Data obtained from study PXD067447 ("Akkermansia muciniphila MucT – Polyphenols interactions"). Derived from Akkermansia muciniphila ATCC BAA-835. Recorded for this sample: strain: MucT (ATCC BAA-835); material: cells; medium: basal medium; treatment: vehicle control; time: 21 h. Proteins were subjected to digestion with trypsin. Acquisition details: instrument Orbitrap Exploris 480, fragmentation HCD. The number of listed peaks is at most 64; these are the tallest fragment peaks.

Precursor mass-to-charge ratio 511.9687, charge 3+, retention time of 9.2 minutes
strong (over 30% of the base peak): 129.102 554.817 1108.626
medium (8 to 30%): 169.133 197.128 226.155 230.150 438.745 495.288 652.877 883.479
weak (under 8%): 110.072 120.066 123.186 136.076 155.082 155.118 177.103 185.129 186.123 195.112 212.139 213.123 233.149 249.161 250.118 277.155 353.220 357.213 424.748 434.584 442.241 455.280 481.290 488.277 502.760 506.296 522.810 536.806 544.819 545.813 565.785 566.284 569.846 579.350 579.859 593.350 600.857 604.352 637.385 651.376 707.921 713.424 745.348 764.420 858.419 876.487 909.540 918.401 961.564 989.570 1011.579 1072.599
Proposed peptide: TKPVPKPRPHYIT
ID confidence: almost certain
Formula: C72H116N20O17
Cleavages seen: 8 of 12
Observed mass: 1532.884 Da
Termini: one end was not made by the enzyme
Fragment annotation:
110.07: imm H
120.07: y1
136.08: imm Y
212.14: b2-H2O
213.12: b2-NH3
230.15: b2
233.15: y2
442.24: y7++
506.30: y8++
545.81: y9-H2O++
554.82: y9++
569.85: b10++
604.35: y10++
651.38: b11++
652.88: y11++
707.92: b12++
713.42: internal PKPRPH
764.42: internal PRPHYI
883.48: y7
1011.58: y8
1108.63: y9